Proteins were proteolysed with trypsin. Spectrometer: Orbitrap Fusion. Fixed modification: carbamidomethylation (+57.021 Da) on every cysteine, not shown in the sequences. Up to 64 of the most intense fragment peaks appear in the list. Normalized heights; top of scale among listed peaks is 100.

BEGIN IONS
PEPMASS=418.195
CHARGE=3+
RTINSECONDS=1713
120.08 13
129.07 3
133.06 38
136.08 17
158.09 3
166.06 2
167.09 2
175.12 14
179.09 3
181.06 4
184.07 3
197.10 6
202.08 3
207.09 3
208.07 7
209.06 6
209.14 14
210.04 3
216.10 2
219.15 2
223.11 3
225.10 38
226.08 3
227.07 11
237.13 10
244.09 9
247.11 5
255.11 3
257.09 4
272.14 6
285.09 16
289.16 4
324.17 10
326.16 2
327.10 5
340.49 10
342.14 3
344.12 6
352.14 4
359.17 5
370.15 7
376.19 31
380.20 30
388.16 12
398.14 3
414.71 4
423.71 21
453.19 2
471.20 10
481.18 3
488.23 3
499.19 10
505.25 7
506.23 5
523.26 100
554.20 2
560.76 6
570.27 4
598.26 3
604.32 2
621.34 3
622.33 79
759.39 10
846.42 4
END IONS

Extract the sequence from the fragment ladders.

The precursor m/z of 418.195 at charge 3+ translates to a neutral mass of 1251.563 Da.

y ladder as read from the C-terminus, with water plus a proton (19.018) as the base:
y1 175.12: +156.10 = R
y2 289.16: +114.04 = N
y3 376.19: +87.03 = S
y4 523.26: +147.07 = F
y5 622.33: +99.07 = V
y6 759.39: +137.06 = H
y7 846.42: +87.03 = S
Last y -> MH+ (whole peptide): 406.15 = a gap of unknown composition

From these steps alone: {406.15}SHVFSNR.

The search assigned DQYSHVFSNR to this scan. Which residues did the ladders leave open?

Gap 406.15 -> DQY (406.149)
The whole peptide comes to 1251.563 Da, against 1251.563 measured.

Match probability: 99%
Annotation:
175.12: y1+
289.16: y2+
376.19: y3+
523.26: y4+
622.33: y5+
759.39: y6+
380.20: y6++
846.42: y7+
423.71: y7++
505.25: y8++
244.09: b2+
158.09: y1-NH3+
272.14: y2-NH3+
359.17: y3-NH3+
506.23: y4-NH3+
604.32: y5-H2O+
414.71: y7-H2O++
560.76: y9-NH3++
226.08: b2-H2O+
227.07: b2-NH3+
216.10: a2+
184.07: internal SN-H2O
197.10: internal SH-CO
202.08: internal SN
207.09: internal SH-H2O
209.14: internal HV-CO
225.10: internal SH
237.13: internal HV
324.17: internal SHV
370.15: internal YSH-H2O
388.16: internal YSH
120.08: immonium F
136.08: immonium Y